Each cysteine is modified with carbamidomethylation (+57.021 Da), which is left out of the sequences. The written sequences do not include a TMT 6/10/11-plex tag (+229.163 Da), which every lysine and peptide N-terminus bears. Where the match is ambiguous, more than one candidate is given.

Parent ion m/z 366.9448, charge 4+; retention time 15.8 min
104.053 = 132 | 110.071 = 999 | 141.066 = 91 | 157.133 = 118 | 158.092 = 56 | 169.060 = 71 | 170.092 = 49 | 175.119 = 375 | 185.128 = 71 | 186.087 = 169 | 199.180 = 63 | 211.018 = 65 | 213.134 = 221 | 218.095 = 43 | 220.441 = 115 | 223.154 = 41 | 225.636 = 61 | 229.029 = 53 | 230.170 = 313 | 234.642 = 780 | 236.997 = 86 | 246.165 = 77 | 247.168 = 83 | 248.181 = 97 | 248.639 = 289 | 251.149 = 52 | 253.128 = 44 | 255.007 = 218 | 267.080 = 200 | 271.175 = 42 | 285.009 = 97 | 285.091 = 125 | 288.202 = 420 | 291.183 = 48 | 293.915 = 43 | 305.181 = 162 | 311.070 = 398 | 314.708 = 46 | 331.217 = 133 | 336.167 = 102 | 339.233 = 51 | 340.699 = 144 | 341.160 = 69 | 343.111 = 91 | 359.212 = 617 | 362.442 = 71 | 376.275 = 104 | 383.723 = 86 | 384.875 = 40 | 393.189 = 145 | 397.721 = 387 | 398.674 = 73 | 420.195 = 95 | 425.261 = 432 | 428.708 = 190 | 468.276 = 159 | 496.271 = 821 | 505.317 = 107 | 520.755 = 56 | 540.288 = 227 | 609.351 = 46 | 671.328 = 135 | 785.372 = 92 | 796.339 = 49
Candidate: EHLANMDHLR (almost certain, 99%)
Chemical formula: C59[13C]4H102N19[15N]O18S | Calculated mass: 1463.7506 Da | Precursor error: -0.4 ppm | Intensity explained: 67% | Bonds covered: 9 of 9 | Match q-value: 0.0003 | Protein: Protein translocase subunit SecA (secA, A0A6P1ZP92) | Residues: 722-731 | Taxon: Oceanidesulfovibrio marinus | Observed mass: 1463.750 Da | Order not shown by the fragments: none
Fragment assignments:
| m/z | ion |
|---|---|
| 104.053 | immonium M |
| 110.071 | immonium H |
| 157.133 | LA-CO internal |
| 158.092 | y1-NH3 |
| 175.119 | y1 |
| 185.128 | LA internal |
| 186.087 | AN internal |
| 213.134 | y3²⁺ |
| 223.154 | HL-CO internal |
| 230.170 | cleaved tag |
| 248.639 | b2²⁺ |
| 251.149 | HL internal |
| 271.175 | y2-NH3 |
| 288.202 | y2 |
| 305.181 | b3²⁺ |
| 331.217 | a1 |
| 336.167 | y5²⁺ |
| 340.699 | b4²⁺ |
| 359.212 | b1 |
| 362.442 | p-H2O⁴⁺ |
| 393.189 | y6²⁺ |
| 397.721 | b5²⁺ |
| 420.195 | y7-NH3²⁺ |
| 425.261 | y3 |
| 428.708 | y7²⁺ |
| 468.276 | a2 |
| 496.271 | b2 |
| 520.755 | b7²⁺ |
| 540.288 | y4 |
| 609.351 | b3 |
| 671.328 | y5 |
| 785.372 | y6 |

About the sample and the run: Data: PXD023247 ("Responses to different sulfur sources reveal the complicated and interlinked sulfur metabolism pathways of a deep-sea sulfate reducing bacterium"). Species: Oceanidesulfovibrio marinus. Conditions of this sample: run type: fraction series; strain: CS1; material: cells. Proteins were proteolysed with trypsin. These are HCD spectra acquired on Q Exactive Plus.